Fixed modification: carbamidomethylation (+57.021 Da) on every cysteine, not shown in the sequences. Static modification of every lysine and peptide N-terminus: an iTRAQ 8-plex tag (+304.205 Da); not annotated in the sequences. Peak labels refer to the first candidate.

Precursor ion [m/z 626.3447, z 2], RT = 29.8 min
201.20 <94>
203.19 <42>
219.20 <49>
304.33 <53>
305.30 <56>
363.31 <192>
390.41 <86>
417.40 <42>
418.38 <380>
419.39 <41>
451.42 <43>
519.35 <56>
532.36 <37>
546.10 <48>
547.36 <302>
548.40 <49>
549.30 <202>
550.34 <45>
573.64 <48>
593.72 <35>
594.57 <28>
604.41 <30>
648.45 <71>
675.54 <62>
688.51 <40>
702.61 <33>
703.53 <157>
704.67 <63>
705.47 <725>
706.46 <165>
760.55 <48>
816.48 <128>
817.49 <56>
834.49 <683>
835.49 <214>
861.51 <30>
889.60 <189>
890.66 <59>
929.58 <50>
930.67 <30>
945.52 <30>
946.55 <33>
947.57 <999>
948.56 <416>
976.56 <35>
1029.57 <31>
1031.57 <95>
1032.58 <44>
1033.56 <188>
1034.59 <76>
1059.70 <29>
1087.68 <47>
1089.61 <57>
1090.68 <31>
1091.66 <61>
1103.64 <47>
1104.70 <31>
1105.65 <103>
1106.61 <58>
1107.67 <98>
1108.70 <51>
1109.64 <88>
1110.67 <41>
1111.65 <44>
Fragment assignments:
  363.31 y3
  390.41 a1
  418.38 b1
  419.39 b1+i
  519.35 a2
  532.36 y5-NH3
  547.36 b2
  548.40 b2+i
  549.30 y5
  550.34 y5+i
  604.41 b3
  648.45 y6
  675.54 a4
  703.53 b4
  704.67 b4+i
  705.47 y7
  706.46 y7+i
  760.55 b5
  816.48 y8-H2O
  834.49 y8
  835.49 y8+i
  889.60 b6
  890.66 b6+i
  976.56 b7
  1059.70 b8-H2O
Best match: LEGVGESTR
Conf.: 99%
Modified residues: only the fixed ones; Formula: C45[13C]7H90N15[15N]O19; Mass error: -2.0 ppm; Matched intensity: 54%; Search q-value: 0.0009; Observed mass: 1250.675 Da; Residues the ladder does not order: T8-R9

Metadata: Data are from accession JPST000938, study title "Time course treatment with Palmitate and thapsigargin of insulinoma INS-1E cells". The sample was prepared from Rattus rattus. Recorded for this sample: material: INS-1E insulinoma cells; strain: INS-1E. The digesting enzyme was trypsin. Run on LTQ Orbitrap Velos, fragmented with CID. The fragment scans are low resolution (about ±0.5 m/z).